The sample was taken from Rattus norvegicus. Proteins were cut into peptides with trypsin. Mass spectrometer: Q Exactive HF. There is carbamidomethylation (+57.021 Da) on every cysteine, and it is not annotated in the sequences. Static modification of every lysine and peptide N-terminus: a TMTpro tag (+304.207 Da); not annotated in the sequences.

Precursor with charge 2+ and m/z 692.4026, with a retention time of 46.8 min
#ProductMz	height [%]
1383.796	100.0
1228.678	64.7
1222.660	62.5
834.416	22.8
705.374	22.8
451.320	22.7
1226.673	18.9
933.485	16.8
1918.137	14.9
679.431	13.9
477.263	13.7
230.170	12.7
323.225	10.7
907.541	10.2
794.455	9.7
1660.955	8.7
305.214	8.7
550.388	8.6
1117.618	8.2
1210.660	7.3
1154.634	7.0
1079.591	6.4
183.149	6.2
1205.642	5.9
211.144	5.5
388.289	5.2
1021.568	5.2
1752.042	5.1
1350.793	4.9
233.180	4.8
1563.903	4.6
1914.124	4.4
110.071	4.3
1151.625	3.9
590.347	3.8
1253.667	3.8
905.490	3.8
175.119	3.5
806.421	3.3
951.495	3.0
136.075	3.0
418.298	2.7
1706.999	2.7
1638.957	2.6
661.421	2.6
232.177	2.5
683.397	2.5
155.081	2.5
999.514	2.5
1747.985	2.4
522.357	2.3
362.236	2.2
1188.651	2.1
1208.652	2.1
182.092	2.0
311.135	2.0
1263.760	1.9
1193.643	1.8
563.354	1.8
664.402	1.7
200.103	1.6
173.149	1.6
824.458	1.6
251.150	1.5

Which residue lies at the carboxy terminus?
K (lysine).

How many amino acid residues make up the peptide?
A total of 7 residues.

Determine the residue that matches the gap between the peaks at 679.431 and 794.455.
The peaks are 115.024 apart, matching aspartate (D) with residue mass 115.027.

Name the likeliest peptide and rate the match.
GDLDEVK
How sure: confident
Close rivals: n/a

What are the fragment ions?
ion	m/z
intact tag	305.214
b1	362.236
y1	451.320
b2	477.263
y2	550.388
b3	590.347
y3-H2O	661.421
y3	679.431
p-H2O++	683.397
b4	705.374
y4	794.455
a5	806.421
b5	834.416
a6	905.490
y5	907.541
b6	933.485
p	1383.796

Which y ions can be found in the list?
y1, y2, y3, y4 and y5.